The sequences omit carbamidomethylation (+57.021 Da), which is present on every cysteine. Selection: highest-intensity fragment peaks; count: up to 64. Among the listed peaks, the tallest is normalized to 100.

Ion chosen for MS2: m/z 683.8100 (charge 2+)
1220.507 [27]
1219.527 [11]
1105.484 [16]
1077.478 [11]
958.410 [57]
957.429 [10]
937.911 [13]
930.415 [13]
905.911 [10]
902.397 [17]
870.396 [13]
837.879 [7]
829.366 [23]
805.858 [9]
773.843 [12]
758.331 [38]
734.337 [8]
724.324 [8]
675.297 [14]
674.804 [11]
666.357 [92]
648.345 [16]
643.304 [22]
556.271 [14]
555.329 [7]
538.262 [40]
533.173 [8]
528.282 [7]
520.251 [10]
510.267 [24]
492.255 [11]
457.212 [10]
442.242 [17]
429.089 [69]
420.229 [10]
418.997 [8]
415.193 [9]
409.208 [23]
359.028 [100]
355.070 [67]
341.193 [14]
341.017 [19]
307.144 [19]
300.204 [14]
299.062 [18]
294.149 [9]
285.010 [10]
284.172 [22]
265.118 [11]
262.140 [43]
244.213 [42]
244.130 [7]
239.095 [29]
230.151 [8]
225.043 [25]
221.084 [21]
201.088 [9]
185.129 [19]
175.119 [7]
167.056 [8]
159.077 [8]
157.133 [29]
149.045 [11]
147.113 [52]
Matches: {"REEIDN[+0.9840]AEFDK": "high, 99%"}
PTMs: deamidation on N6
Formula: C57H87N15O24
Precursor mass error: +0.4 ppm
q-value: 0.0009
Neutral mass: 1365.605 Da
Order not fixed by the main ion series: R1-E3
Annotated peaks: 147.113 = y1+, 244.130 = y2-H2O+, 262.140 = y2+, 409.208 = y3+, 415.193 = b3+, 510.267 = b4-H2O+, 528.282 = b4+, 643.304 = b5+, 674.804 = p-H2O++, 675.297 = p-NH3++, 758.331 = b6+, 829.366 = b7+, 930.415 = a8+, 958.410 = b8+, 1077.478 = a9+, 1105.484 = b9+, 1220.507 = b10+

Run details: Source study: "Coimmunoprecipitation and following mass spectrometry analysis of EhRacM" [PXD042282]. The sample was taken from Entamoeba histolytica HM-1:IMSS. Recorded for this sample: strain: HM-1:IMSS; material: trophozoites; genotype: empty vector (pEhEx-HA mock); treatment: DSP crosslinking; medium: BIS medium; extract: anti-HA co-immunoprecipitation eluate. The peptides result from digestion with trypsin. For these measurements the instrument was Orbitrap Fusion Lumos.